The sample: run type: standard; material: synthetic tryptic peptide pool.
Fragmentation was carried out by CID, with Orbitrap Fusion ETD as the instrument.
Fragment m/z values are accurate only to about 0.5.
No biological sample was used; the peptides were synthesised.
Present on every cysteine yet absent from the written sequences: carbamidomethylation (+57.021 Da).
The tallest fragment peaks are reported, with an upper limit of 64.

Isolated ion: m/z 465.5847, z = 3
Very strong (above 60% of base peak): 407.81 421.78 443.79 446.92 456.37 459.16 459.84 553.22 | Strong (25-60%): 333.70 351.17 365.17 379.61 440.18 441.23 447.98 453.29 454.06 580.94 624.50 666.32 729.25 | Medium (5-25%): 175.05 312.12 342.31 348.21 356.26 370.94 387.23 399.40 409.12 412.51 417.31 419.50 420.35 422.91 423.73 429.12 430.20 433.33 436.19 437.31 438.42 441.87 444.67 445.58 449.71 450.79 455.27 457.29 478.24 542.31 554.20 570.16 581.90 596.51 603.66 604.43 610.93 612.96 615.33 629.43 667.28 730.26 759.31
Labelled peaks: 175.05 y1; 312.12 y2; 440.18 y3; 553.22 y4; 666.32 y5; 333.70 y5(2+); 445.58 y7(2+); 580.94 y9(2+); 624.50 y10(2+); 729.25 b6; 365.17 b6(2+); 421.78 b7(2+); 478.24 b8(2+); 542.31 b9(2+); 610.93 b10(2+); 407.81 b10(3+); 459.84 prec-H2O(3+); 554.20 y4 iso1; 667.28 y5 iso1; 730.26 b6 iso1
Candidate peptides:
  FSNRSHLLQHR: 99%
Calculated mass: 1393.7327 Da
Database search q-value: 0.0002
Precursor neutral mass: 1393.732 Da
Order not shown by the fragments: N3-R4, S5-H6